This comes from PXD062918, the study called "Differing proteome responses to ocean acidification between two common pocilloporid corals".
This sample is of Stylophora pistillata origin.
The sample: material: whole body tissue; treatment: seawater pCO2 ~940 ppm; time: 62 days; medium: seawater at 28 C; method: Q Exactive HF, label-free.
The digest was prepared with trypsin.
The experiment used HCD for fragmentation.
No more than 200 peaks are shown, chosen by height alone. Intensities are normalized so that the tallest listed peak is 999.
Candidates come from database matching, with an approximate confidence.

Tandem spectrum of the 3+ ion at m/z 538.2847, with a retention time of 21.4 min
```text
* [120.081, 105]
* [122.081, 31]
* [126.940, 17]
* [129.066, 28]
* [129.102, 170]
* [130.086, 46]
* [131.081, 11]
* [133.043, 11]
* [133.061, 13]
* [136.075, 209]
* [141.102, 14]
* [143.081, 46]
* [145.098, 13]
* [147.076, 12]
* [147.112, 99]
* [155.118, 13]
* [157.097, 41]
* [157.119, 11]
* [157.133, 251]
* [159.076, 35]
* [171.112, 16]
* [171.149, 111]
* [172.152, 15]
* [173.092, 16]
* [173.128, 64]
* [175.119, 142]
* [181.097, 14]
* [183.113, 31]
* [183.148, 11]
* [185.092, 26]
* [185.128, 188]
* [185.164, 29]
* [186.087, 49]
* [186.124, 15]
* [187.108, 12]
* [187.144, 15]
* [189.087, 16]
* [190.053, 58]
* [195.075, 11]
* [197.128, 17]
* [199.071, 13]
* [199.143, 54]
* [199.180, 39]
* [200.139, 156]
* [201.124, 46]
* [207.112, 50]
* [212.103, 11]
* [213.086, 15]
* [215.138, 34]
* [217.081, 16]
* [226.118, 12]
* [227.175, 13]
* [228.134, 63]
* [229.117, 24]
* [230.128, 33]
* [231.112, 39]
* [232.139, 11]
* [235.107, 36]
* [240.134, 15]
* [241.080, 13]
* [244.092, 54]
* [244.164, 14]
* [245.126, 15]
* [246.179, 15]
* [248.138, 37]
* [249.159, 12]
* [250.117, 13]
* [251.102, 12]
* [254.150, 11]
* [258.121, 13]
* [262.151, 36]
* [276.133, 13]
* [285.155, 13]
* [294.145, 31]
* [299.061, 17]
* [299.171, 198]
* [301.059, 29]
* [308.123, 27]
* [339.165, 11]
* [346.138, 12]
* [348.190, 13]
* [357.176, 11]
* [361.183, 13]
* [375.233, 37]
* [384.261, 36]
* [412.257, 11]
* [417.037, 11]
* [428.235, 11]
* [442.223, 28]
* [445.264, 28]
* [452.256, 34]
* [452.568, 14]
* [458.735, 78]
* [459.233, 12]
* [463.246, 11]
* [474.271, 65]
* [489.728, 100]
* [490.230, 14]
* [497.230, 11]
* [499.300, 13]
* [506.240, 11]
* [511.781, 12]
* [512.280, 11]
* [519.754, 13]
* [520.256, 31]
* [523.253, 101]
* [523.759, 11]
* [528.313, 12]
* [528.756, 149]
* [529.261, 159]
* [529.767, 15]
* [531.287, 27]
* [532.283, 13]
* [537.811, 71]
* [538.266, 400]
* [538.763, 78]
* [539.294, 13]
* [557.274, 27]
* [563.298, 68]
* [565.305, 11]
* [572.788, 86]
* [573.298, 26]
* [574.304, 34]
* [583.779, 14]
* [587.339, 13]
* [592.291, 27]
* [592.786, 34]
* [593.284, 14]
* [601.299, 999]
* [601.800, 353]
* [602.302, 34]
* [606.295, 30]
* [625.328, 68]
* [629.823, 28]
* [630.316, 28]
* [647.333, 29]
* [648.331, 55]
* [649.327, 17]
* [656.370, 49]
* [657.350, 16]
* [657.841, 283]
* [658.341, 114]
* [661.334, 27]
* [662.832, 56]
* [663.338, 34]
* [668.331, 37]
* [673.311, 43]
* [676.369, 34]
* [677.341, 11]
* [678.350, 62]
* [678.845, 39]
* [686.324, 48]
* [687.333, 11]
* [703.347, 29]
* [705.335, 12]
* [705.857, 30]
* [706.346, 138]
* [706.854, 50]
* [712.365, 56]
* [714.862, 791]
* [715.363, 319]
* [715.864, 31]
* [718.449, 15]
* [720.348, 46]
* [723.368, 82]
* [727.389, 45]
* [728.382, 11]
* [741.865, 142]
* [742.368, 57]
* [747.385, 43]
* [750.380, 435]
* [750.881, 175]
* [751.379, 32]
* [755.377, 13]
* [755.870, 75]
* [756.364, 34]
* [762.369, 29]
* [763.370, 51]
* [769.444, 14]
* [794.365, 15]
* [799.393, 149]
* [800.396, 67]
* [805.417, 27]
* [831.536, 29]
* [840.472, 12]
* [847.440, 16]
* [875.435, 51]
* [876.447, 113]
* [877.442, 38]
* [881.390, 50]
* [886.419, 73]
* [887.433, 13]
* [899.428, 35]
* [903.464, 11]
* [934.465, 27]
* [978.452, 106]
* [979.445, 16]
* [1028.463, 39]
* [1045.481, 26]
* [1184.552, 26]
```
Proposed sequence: LANIGVENVEENRR (very strong, 99%)
Modified residues: none; Chemical formula: C66H113N23O24; Precursor error: -0.4 ppm; Matched intensity: 52%; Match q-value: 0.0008; Organism: Stylophora pistillata; Observed mass: 1611.832 Da; Stretches of unproven order: N8-V9, N12-R13
Annotation: 129.102 int GV-CO | 157.097 int GV | 157.133 a2 | 171.112 int IG | 175.119 y1 | 185.128 b2 | 186.087 int AN | 200.139 int NI-CO | 201.124 int VE-CO | 228.134 int NI | 229.117 int VE | 244.092 int EN | 285.155 int NIG | 299.171 b3 | 384.261 a4 | 412.257 b4 | 428.235 y3-NH3 | 445.264 y3 | 458.735 y7++ | 459.233 y7++ 13C | 523.253 y8++ | 523.759 y8++ 13C | 532.283 p-H2O+++ | 557.274 y4-NH3 | 572.788 y9++ | 574.304 y4 | 592.291 y10-H2O++ | 592.786 y10-NH3++ | 593.284 y10-NH3++ 13C | 601.299 y10++ | 601.800 y10++ 13C | 602.302 y10++ 13C2 | 657.841 y11++ | 658.341 y11++ 13C | 686.324 y5-NH3 | 687.333 y5-NH3 13C | 703.347 y5 | 705.857 y12-H2O++ | 706.346 y12-NH3++ | 706.854 y12-NH3++ 13C | 714.862 y12++ | 715.363 y12++ 13C | 715.864 y12++ 13C2 | 741.865 y13-NH3++ | 742.368 y13-NH3++ 13C | 750.380 y13++ | 750.881 y13++ 13C | 751.379 y13++ 13C2 | 899.428 y7-NH3